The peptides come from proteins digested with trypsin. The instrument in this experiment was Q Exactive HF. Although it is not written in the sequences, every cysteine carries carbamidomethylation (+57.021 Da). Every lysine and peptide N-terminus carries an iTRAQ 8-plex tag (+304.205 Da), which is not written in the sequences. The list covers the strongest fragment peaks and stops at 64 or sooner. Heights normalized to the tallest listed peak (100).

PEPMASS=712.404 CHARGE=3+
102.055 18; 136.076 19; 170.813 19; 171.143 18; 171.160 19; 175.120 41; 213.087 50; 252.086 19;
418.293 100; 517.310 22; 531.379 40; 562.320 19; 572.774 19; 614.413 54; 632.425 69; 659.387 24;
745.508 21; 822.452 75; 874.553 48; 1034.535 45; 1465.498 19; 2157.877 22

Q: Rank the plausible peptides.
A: LLTIELNPDYAAITQR [confident]

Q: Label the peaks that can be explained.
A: 102.055: immonium E | 136.076: immonium Y | 175.120: y1 | 213.087: int(PD) | 418.293: b1 | 517.310: y4 | 531.379: b2 | 614.413: b3-H2O | 632.425: b3 | 659.387: y6 | 745.508: b4 | 822.452: y7 | 874.553: b5 | 1034.535: y9